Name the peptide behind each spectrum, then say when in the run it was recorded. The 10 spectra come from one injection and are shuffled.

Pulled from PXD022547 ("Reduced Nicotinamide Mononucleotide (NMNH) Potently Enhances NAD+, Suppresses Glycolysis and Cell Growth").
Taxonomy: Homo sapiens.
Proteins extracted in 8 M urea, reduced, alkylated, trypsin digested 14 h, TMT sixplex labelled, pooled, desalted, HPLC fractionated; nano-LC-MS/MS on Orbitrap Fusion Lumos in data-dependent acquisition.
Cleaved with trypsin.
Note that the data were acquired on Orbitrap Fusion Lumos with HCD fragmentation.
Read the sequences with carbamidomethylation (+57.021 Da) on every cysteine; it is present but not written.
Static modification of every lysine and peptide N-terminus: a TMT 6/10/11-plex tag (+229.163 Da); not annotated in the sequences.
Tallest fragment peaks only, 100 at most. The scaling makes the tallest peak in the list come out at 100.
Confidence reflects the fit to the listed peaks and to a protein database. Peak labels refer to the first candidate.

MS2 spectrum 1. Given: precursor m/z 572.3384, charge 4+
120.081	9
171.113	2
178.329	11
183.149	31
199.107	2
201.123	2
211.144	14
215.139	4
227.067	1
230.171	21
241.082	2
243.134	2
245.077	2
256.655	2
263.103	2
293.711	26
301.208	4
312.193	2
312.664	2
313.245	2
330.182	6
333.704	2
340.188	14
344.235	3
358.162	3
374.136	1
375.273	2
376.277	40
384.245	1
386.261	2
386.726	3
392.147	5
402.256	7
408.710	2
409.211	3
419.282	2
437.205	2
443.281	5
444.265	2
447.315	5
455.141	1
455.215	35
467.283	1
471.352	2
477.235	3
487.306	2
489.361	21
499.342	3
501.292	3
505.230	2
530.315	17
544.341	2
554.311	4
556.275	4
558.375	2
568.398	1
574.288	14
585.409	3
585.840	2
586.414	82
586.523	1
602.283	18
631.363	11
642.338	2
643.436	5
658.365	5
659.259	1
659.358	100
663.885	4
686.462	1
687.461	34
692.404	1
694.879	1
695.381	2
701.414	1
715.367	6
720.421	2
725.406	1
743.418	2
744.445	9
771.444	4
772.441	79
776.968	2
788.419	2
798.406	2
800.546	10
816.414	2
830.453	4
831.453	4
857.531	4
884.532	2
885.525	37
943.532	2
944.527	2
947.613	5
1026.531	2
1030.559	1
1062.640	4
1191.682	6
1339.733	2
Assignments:
376.277 → y1
489.361 → y2
586.414 → y3
293.711 → y3(2+)
687.461 → y4
344.235 → y4(2+)
800.546 → y5
947.613 → y6
1062.640 → y7
1191.682 → y8
701.414 → y10(2+)
301.208 → b1
402.256 → b2
530.315 → b3
659.358 → b4
772.441 → b5
885.525 → b6
1339.733 → b10
471.352 → y2-H2O
692.404 → y10-H2O(2+)
384.245 → b2-H2O
631.363 → a4
744.445 → a5
857.531 → a6
171.113 → int TP-CO
183.149 → int IP-CO
199.107 → int TP
211.144 → int IP
215.139 → int IT
227.067 → int ED-H2O
243.134 → int EL
245.077 → int ED
263.103 → int DF
312.193 → int ITP
340.188 → int PIE
358.162 → int IED
374.136 → int EDF-H2O
392.147 → int EDF
455.215 → int PIED
477.235 → int DFIT
505.230 → int IEDF
602.283 → int PIEDF
715.367 → int PIEDFI
120.081 → immonium F
230.171 → cleaved tag
Candidates:
* ATQELIPIEDFITPLK - 99%
Retention time: 104.0 min

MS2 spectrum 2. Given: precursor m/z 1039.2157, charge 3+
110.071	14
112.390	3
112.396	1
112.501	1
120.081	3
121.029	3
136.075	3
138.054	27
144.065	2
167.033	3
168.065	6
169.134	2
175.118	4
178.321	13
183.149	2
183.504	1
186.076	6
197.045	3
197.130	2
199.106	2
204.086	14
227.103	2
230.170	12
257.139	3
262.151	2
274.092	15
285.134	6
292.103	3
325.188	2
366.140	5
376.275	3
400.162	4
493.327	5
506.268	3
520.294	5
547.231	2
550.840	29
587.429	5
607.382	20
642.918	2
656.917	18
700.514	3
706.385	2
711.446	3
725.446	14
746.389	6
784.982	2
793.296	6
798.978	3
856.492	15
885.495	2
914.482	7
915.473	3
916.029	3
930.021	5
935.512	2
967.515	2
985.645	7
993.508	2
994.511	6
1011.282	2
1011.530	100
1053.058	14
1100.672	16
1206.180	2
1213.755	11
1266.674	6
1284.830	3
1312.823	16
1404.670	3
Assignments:
175.118 → y1
520.294 → y4
746.389 → y6
914.482 → y8
1011.530 → y9
506.268 → y9(2+)
1404.670 → y12
587.429 → b1
700.514 → b2
985.645 → b5
493.327 → b5(2+)
1100.672 → b6
550.840 → b6(2+)
1213.755 → b7
607.382 → b7(2+)
1312.823 → b8
656.917 → b8(2+)
725.446 → b9(2+)
798.978 → b10(2+)
856.492 → b11(2+)
930.021 → b12(2+)
1053.058 → b14(2+)
994.511 → y9-NH3
1284.830 → a8
199.106 → int PE-CO
227.103 → int PE
257.139 → int HF-CO
285.134 → int HF
400.162 → int HFD
547.231 → int HFDF
110.071 → immonium H
120.081 → immonium F
230.170 → cleaved tag
Candidates:
* KLGIDDLVHFDFMDPPAPETLMR - 99%
Retention time: 98.0 min

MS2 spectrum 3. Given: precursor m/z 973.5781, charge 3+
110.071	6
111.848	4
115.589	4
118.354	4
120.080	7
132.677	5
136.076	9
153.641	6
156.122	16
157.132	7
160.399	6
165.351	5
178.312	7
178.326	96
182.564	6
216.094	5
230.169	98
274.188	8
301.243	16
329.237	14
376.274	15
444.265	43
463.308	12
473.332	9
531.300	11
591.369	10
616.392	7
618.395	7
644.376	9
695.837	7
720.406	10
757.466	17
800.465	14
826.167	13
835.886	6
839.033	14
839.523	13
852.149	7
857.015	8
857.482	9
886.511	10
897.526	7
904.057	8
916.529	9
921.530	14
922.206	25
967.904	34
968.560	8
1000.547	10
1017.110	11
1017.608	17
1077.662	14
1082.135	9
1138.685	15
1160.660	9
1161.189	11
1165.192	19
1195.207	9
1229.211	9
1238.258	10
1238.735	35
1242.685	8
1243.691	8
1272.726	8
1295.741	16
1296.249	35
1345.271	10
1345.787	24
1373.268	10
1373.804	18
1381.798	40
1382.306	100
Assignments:
376.274 → y1
463.308 → y2
591.369 → y3
720.406 → y4
1077.662 → y5
839.033 → y8(2+)
1017.110 → y11(2+)
1238.258 → y15(2+)
1295.741 → y16(2+)
329.237 → b1
444.265 → b2
531.300 → b3
644.376 → b4
757.466 → b5
886.511 → b6
1000.547 → b7
1242.685 → b9
800.465 → b10(2+)
857.015 → b11(2+)
921.530 → b12(2+)
1229.211 → y15-H2O(2+)
301.243 → a1
967.904 → parent-NH3(3+)
230.169 → cleaved tag
1017.608 → y11(2+) 13C
1243.691 → b9 13C
1296.249 → y16(2+) 13C
Candidates:
* VDSLLENLEKIEKEQSK - 99%
Retention time: 83.3 min

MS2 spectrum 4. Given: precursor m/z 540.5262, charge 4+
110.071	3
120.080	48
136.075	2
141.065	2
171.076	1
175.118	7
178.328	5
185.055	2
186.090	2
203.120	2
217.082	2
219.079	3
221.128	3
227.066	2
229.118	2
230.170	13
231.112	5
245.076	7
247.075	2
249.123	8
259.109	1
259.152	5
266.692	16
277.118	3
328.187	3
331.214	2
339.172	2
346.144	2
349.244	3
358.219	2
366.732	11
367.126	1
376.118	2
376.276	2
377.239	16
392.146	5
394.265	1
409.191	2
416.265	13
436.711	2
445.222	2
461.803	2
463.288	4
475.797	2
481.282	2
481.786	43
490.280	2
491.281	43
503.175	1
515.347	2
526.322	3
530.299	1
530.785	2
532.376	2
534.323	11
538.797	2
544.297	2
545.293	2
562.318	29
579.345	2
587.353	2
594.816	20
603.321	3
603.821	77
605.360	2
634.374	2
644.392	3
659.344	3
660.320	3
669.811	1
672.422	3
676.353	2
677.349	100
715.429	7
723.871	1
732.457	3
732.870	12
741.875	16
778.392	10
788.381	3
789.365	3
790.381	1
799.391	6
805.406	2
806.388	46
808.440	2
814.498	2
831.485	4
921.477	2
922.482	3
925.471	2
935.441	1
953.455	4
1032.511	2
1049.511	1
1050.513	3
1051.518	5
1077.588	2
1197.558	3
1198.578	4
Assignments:
175.118 → y1
532.376 → y2
266.692 → y2(2+)
331.214 → y3(2+)
732.457 → y4
366.732 → y4(2+)
416.265 → y5(2+)
481.786 → y6(2+)
1077.588 → y7
603.821 → y8(2+)
741.875 → y10(2+)
799.391 → y11(2+)
377.239 → b1
491.281 → b2
562.318 → b3
677.349 → b4
806.388 → b5
953.455 → b6
515.347 → y2-NH3
644.392 → y3-NH3
715.429 → y4-NH3
358.219 → y4-NH3(2+)
814.498 → y5-NH3
530.299 → y7-H2O(2+)
530.785 → y7-NH3(2+)
594.816 → y8-H2O(2+)
732.870 → y10-H2O(2+)
790.381 → y11-H2O(2+)
545.293 → b3-NH3
660.320 → b4-NH3
788.381 → b5-H2O
789.365 → b5-NH3
935.441 → b6-H2O
349.244 → a1
463.288 → a2
534.323 → a3
778.392 → a5
217.082 → int DE-CO
219.079 → int DM-CO
227.066 → int DE-H2O
245.076 → int DE
247.075 → int DM
249.123 → int EF-CO
259.109 → int EF-H2O
277.118 → int EF
346.144 → int DMV
376.118 → int EDM
392.146 → int DEF
120.080 → immonium F
230.170 → cleaved tag
Candidates:
* FNADEFEDMVAEKR - 99%
Retention time: 71.3 min

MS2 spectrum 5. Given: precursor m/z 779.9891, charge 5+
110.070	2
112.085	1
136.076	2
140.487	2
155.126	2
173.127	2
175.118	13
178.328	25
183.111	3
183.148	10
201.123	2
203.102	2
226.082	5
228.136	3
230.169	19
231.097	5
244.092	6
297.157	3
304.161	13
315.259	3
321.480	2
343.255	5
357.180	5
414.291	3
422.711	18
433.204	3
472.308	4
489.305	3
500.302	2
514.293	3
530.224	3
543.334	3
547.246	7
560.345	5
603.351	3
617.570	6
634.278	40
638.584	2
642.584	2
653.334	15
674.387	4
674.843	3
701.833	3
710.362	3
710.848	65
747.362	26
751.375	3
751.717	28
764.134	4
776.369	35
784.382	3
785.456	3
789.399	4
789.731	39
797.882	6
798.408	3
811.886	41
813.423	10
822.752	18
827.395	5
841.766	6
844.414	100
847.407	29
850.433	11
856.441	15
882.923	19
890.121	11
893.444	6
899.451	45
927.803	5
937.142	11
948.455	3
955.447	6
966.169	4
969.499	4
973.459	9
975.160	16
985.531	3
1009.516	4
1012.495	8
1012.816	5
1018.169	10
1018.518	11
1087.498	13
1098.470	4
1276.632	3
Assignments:
175.118 → y1
304.161 → y2
433.204 → y3
547.246 → y4
634.278 → y5
747.362 → y6
844.414 → y7
422.711 → y7(2+)
973.459 → y8
1087.498 → y9
343.255 → b1
414.291 → b2
543.334 → b3
514.293 → b7(2+)
653.334 → b9(2+)
710.848 → b10(2+)
776.369 → b11(2+)
811.886 → b12(2+)
847.407 → b13(2+)
882.923 → b14(2+)
751.717 → b16(3+)
789.731 → b17(3+)
822.752 → b18(3+)
856.441 → b19(3+)
899.451 → b20(3+)
937.142 → b21(3+)
975.160 → b22(3+)
1018.169 → b23(3+)
530.224 → y4-NH3
827.395 → y7-NH3
955.447 → y8-H2O
315.259 → a1
173.127 → int VT-CO
183.111 → int VT-H2O
201.123 → int VT
203.102 → int TE-CO
226.082 → int NE-H2O
228.136 → int LN
231.097 → int TE
244.092 → int NE
472.308 → int KN
489.305 → int MK
560.345 → int AMK
603.351 → int MKN
674.387 → int AMKN
136.076 → immonium Y
230.169 → cleaved tag
Candidates:
* LAEQAERYDDMAAAMKNVTELNEPLSNEER - 99%
Retention time: 77.8 min

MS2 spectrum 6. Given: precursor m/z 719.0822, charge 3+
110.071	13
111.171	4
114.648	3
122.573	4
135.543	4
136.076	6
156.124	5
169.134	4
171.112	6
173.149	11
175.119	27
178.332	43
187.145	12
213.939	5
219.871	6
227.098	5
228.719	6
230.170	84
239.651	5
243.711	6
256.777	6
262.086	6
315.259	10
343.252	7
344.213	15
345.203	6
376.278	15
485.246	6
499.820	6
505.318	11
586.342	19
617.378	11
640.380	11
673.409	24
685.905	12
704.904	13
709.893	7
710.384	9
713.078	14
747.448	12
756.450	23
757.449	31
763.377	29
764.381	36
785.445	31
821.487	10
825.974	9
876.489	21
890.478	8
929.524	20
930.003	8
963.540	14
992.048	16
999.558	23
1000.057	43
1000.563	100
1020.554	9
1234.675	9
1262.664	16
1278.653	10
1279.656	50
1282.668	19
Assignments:
376.278 → y1
505.318 → y2
747.448 → y4
876.489 → y5
617.378 → y6(2+)
685.905 → y7(2+)
344.213 → b1
586.342 → b3
785.445 → b5
640.380 → b7(2+)
704.904 → b8(2+)
825.974 → b10(2+)
890.478 → b11(2+)
713.078 → parent-H2O(3+)
110.071 → immonium H
230.170 → cleaved tag
Candidates:
* NLEAQHKELEEK - 99%
Retention time: 32.5 min

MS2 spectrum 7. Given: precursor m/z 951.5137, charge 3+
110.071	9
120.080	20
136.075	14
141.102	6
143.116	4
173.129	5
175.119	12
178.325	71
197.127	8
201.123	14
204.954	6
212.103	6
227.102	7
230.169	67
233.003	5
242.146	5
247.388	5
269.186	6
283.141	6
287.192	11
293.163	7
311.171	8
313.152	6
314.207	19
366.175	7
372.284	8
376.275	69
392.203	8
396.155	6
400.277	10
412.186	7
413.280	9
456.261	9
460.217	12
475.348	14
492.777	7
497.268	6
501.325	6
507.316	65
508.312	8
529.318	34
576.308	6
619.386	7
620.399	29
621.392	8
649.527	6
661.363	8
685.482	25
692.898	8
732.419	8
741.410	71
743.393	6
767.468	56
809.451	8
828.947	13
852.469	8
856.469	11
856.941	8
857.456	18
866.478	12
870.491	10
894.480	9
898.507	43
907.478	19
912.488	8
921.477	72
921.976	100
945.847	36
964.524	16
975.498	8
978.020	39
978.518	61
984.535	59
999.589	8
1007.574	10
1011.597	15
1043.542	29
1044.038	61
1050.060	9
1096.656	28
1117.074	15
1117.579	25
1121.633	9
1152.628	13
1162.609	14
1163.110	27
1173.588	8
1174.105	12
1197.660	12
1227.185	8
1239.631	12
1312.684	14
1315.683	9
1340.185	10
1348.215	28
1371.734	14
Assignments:
376.275 → y1
507.316 → y2
620.399 → y3
767.468 → y4
898.507 → y5
1011.597 → y6
1197.660 → y8
1371.734 → y10
1162.609 → y19(2+)
287.192 → b1
400.277 → b2
529.318 → b3
456.261 → b6(2+)
741.410 → b12(2+)
921.477 → b16(2+)
978.020 → b17(2+)
1043.542 → b18(2+)
1117.074 → b19(2+)
894.480 → b6-NH3
1007.574 → b7-NH3
372.284 → a2
501.325 → a3
945.847 → parent-NH3(3+)
227.102 → int EP
392.203 → int LMF
120.080 → immonium F
230.169 → cleaved tag
921.976 → b16(2+) 13C
978.518 → b17(2+) 13C
1044.038 → b18(2+) 13C
1117.579 → b19(2+) 13C
1163.110 → y19(2+) 13C
Candidates:
* GLEPERIIGATDSSGELMFLMK - 99%
Retention time: 93.8 min

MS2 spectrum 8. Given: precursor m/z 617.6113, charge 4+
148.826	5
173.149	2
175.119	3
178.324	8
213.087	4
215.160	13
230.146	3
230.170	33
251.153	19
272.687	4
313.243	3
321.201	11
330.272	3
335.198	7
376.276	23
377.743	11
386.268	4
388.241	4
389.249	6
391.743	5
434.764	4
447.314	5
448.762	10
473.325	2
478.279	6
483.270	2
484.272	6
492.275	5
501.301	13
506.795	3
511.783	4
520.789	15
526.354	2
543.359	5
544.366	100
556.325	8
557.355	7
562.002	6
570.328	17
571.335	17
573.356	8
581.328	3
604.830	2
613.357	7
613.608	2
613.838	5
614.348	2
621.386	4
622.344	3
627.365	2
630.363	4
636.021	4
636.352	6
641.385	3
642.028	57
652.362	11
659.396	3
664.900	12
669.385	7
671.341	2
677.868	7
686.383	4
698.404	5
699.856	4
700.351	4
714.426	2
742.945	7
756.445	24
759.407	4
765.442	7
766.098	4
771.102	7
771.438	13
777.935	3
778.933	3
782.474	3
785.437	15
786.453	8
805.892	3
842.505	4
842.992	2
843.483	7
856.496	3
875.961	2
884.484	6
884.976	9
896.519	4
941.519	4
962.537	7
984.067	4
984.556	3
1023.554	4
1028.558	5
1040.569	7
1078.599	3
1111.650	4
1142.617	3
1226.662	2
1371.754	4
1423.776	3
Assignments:
376.276 → y1
447.314 → y2
544.366 → y3
272.687 → y3(2+)
659.396 → y4
756.445 → y5
557.355 → y6(2+)
621.386 → y7(2+)
664.900 → y8(2+)
742.945 → y10(2+)
843.483 → y12(2+)
984.067 → y15(2+)
386.268 → b1
501.301 → b2
251.153 → b2(2+)
669.385 → b4
335.198 → b4(2+)
782.474 → b5
391.743 → b5(2+)
896.519 → b6
448.762 → b6(2+)
492.275 → b7(2+)
1040.569 → b8
520.789 → b8(2+)
570.328 → b9(2+)
1226.662 → b10
613.838 → b10(2+)
677.868 → b11(2+)
856.496 → b12(2+)
571.335 → b12(3+)
962.537 → b14(2+)
642.028 → b14(3+)
526.354 → y3-H2O
641.385 → y4-H2O
484.272 → b2-NH3
581.328 → b3-NH3
652.362 → b4-NH3
765.442 → b5-NH3
483.270 → b7-H2O(2+)
511.783 → b8-H2O(2+)
604.830 → b10-H2O(2+)
613.357 → parent-NH3(4+)
213.087 → int DP
573.356 → int SQK
698.404 → int QKPD
230.170 → cleaved tag
613.608 → parent-NH3(4+) 13C
Candidates:
* RDPALNSGVSQKPDPAK - 99%
Retention time: 33.9 min

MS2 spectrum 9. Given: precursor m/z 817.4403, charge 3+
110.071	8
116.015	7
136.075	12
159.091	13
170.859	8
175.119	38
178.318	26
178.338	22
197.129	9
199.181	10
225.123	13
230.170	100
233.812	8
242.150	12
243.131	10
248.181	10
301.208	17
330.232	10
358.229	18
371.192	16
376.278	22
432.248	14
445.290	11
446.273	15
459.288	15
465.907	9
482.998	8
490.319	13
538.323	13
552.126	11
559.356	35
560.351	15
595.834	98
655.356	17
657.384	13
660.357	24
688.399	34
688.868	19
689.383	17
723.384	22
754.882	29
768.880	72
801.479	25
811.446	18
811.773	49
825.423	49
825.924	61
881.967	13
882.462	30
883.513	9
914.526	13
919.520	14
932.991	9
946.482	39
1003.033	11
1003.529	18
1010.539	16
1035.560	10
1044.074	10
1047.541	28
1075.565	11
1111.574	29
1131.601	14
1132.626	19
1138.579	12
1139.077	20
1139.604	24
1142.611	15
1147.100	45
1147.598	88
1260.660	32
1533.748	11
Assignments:
175.119 → y1
446.273 → y4
559.356 → y5
688.399 → y6
801.479 → y7
1260.660 → y11
1533.748 → y14
1075.565 → y18(2+)
301.208 → b1
432.248 → b2
459.288 → b5(2+)
538.323 → b7(2+)
595.834 → b8(2+)
660.357 → b9(2+)
688.868 → b10(2+)
768.880 → b11(2+)
825.423 → b12(2+)
881.967 → b13(2+)
946.482 → b14(2+)
1003.033 → b15(2+)
811.446 → parent-H2O(3+)
811.773 → parent-NH3(3+)
230.170 → cleaved tag
825.924 → b12(2+) 13C
1003.529 → b15(2+) 13C
Candidates:
* AMKGAGTDEGCLIEILASR - 99%
Retention time: 73.6 min

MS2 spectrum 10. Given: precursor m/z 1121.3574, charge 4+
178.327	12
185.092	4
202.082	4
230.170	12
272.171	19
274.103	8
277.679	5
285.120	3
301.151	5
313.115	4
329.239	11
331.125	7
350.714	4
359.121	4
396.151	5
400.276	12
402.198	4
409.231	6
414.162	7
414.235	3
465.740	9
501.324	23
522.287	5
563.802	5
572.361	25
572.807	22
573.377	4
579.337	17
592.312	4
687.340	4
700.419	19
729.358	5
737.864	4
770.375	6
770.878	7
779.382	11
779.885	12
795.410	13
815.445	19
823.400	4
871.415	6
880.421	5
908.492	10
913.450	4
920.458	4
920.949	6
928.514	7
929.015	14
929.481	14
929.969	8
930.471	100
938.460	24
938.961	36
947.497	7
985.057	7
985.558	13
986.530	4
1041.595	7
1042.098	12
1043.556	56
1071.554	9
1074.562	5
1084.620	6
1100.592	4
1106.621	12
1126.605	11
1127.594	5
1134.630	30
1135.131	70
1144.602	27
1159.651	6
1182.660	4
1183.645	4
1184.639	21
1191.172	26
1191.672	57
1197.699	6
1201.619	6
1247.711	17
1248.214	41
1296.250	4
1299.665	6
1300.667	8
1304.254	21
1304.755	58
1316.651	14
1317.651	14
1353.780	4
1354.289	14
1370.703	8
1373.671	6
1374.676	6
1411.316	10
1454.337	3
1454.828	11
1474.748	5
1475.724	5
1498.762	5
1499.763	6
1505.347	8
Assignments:
272.171 → y2
409.231 → y3
579.337 → y5
795.410 → y7
908.492 → y8
1071.554 → y9
1184.639 → y10
1299.665 → y11
1370.703 → y12
1498.762 → y13
928.514 → y14(2+)
985.057 → y15(2+)
1041.595 → y16(2+)
1134.630 → y18(2+)
1191.172 → y19(2+)
1247.711 → y20(2+)
1304.254 → y21(2+)
1353.780 → y22(2+)
1454.337 → y24(2+)
329.239 → b1
400.276 → b2
501.324 → b3
572.361 → b4
700.419 → b5
815.445 → b6
930.471 → b7
1043.556 → b8
1144.602 → b9
1201.619 → b10
1316.651 → b11
1373.671 → b12
1182.660 → y19-NH3(2+)
913.450 → b7-NH3
202.082 → int SN
274.103 → int TGD
301.151 → int TAQ
331.125 → int TGDG
359.121 → int QDD
402.198 → int TSNV
414.235 → int SNVL
230.170 → cleaved tag
929.015 → y14(2+) 13C
985.558 → y15(2+) 13C
1042.098 → y16(2+) 13C
1135.131 → y18(2+) 13C
1191.672 → y19(2+) 13C
1248.214 → y20(2+) 13C
1300.667 → y11 13C
1304.755 → y21(2+) 13C
1317.651 → b11 13C
1374.676 → b12 13C
1454.828 → y24(2+) 13C
1499.763 → y13 13C
Candidates:
* VATAQDDITGDGTTSNVLIIGELLKQADLYISEGLHPR - 99%
Retention time: 107.1 min